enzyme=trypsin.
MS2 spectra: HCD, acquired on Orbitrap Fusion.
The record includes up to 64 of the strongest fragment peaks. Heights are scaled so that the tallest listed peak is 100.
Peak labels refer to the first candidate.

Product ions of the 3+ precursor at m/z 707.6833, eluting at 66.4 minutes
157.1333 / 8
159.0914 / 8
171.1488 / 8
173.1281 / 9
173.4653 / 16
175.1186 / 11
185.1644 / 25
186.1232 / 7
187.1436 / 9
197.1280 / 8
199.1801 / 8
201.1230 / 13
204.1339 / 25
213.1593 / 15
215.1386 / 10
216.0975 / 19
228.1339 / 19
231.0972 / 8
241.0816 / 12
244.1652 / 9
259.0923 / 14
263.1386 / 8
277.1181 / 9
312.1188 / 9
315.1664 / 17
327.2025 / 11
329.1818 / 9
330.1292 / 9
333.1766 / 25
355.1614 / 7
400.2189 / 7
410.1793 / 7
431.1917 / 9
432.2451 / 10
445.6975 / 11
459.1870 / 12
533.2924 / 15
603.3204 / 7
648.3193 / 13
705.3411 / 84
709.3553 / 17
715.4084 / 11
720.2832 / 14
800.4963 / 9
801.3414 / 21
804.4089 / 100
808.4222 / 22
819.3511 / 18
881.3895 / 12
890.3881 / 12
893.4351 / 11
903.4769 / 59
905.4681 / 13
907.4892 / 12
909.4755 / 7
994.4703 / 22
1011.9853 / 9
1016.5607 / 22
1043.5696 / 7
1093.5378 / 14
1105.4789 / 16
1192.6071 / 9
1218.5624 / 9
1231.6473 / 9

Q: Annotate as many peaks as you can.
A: y2 = 204.1339, y3 = 333.1766, y4 = 432.2451, y5 = 533.2924, y6 = 648.3193, y7 = 705.3411, y8 = 804.4089, y9 = 903.4769, y10 = 1016.5607, y12 = 1231.6473, b2 = 259.0923, b3 = 330.1292, b6 = 720.2832, b7 = 819.3511, b8 = 890.3881, b10 = 1105.4789, b11 = 1218.5624, y2-H2O = 186.1232, y3-H2O = 315.1664, b2-H2O = 241.0816, b3-H2O = 312.1188, b4-H2O = 459.1870, b7-H2O = 801.3414, a2 = 231.0972, internal TV-CO = 173.1281, internal LV-CO = 185.1644, internal TV = 201.1230, internal LV = 213.1593, internal SQ = 216.0975, internal FE = 277.1181, internal SQL = 329.1818, internal ASQL = 400.2189

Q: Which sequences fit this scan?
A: EEAFENVASQLVVGDTVEGK - 99%

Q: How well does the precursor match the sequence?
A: The expected m/z is 707.6831, making the error +0.3 ppm.

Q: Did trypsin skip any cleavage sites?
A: Zero missed sites.

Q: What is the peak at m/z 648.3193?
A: The signal at m/z 648.3193 is annotated y6: the last 6 residues (DTVEGK), charge 1+.